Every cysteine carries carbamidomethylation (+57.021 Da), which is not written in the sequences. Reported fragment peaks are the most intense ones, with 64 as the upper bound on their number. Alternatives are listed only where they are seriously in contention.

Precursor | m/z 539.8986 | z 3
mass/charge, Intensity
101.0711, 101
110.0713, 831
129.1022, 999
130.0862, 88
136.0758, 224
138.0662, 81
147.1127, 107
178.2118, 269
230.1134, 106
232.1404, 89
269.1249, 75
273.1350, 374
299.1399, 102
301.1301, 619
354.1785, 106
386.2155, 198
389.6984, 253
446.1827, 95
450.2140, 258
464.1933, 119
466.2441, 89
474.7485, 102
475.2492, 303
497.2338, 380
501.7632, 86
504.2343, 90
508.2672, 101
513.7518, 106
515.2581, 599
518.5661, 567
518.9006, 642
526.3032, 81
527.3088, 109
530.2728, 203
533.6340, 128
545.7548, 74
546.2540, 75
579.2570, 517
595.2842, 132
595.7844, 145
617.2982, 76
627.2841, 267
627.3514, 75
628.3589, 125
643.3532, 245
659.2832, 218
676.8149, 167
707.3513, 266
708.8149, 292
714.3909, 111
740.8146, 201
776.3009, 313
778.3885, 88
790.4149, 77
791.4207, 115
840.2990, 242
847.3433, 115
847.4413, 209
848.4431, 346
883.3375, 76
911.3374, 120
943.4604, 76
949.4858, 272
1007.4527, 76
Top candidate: HYYM[+15.9949]NDAKEAM[+15.9949]GR
Conf.: high, 99%
Modifications: oxidation on M4 and oxidation on M11
Chemical formula: C67H100N20O23S2
Precursor mass error: +1.7 ppm
Intensity explained: 60%
Observed mass: 1616.674 Da
Order taken from the database: N5-D6, A10-M11, G12-R13
Fragment matches:
  110.07 imm. H
  136.08 imm. Y
  232.14 y2
  273.14 a2
  301.13 b2
  354.18 y6++
  386.22 y4-CH4SO
  389.70 y7++
  446.18 b3-H2O
  450.21 y4
  464.19 b3
  504.23 y9++
  515.26 y5-CH4SO
  518.57 p-CH4SO+++
  518.90 p-CH4SO+++ isotope
  579.26 y5
  627.28 y11-CH4SO++
  643.35 y6-CH4SO
  659.28 y11++
  707.35 y6
  708.81 y12-CH4SO++
  714.39 y7-CH4SO
  740.81 y12++
  776.30 b6-CH4SO
  778.39 y7
  840.30 b6
  847.34 b7-CH4SO
  883.34 a7
  911.34 b7
  943.46 y9-CH4SO
  1007.45 y9

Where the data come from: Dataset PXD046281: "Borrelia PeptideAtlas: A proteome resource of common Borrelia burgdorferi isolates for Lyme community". The analysed material came from Borreliella burgdorferi. Recorded for this sample: run type: fraction series; strain: B31-5A4; extract: total proteome, high pH reversed-phase fractionation; fraction: fraction 1.